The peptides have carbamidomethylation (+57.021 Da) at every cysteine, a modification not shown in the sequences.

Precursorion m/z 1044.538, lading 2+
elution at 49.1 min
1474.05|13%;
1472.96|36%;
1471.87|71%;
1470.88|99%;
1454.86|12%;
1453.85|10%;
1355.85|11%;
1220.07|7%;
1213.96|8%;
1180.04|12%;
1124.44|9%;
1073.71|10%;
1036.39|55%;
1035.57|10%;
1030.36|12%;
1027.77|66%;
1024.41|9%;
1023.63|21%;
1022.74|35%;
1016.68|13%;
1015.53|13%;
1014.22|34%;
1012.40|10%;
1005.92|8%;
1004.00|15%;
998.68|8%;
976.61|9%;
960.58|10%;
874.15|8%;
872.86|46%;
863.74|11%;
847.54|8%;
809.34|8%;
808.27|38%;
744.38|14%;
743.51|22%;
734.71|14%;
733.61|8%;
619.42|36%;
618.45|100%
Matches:
1. SKEEEQQRLINDLTTQR [99%]
Monoisotopic mass: 2087.0607 Da | Cleavages seen: 8 of 16 | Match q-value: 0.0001 | From protein: Myosin-2 (Myh2, G3UW82) | Location: 1268-1284 | Taxon: Mus musculus | Precursor neutral mass: 2087.061 Da
Fragment annotation: 618.45 y(5), 733.61 y(6), 847.54 y(7), 960.58 y(8), 1073.71 y(9), 743.51 y(12)++, 808.27 y(13)++, 872.86 y(14)++, 1015.53 b(8), 1355.85 b(11), 1470.88 b(12), 734.71 y(12)-H2O++, 863.74 y(14)-H2O++, 1453.85 b(12)-NH3, 1035.57 precursor-H2O++, 619.42 y(5) M+1, 1471.87 b(12) M+1

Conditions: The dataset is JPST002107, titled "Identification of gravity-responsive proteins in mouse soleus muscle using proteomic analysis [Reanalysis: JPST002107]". Origin (species): Mus musculus. Sample conditions: strain: C57BL/6J; material: soleus muscle; treatment: hindlimb unloading. Proteolysis was carried out with trypsin. The peptides were measured on LTQ Orbitrap Elite. Low-resolution MS/MS; allow 0.5 m/z on fragment masses.